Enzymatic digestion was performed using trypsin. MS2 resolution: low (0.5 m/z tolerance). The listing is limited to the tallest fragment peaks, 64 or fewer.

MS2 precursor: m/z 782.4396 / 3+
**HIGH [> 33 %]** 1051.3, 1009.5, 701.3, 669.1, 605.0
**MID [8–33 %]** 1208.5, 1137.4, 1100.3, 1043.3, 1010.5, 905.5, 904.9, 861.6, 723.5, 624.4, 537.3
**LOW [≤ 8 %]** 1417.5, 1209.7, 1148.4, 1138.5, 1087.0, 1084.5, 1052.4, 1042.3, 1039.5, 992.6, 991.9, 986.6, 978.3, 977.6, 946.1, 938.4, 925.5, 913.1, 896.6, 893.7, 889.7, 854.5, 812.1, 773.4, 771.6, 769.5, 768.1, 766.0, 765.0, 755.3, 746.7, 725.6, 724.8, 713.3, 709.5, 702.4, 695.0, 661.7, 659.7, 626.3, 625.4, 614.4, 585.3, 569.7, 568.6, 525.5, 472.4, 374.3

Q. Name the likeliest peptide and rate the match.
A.
- MLPIITNLIKPDAAMVSYINK	99%

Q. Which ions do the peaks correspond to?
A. 374.3 -> y3 +INK, 537.3 -> y4 +Y, 624.4 -> y5 +S, 723.5 -> y6 +V, 854.5 -> y7 +M, 925.5 -> y8 +A, 1208.5 -> y11 +PDA, 605.0 -> y11++, 669.1 -> y12++ +K, 725.6 -> y13++ +I, 889.7 -> y16++ +TNL, 946.1 -> y17++ +I, 1051.3 -> y19++ +PI, 701.3 -> y19+++, 1009.5 -> b9, 1137.4 -> b10 +K, 746.7 -> b14++, 812.1 -> b15++ +M, 861.6 -> b16++ +V, 904.9 -> b17++ +S, 986.6 -> b18++ +Y, 1043.3 -> b19++ +I, 1100.3 -> b20++ +N, 992.6 -> b9-NH3, 625.4 -> y5 13C, 1010.5 -> b9 13C, 1138.5 -> b10 13C, 1209.7 -> y11 13C

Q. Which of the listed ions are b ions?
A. b9, b10, b14, b15, b16, b17, b18, b19 and b20.

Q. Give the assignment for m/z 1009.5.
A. Assignment for m/z 1009.5: b9, i.e. the first 9 residues (MLPIITNLI), charge 1+.

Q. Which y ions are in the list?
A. y3, y4, y5, y6, y7, y8, y11, y12, y13, y16, y17 and y19.

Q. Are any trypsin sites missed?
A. Missed sites: 0.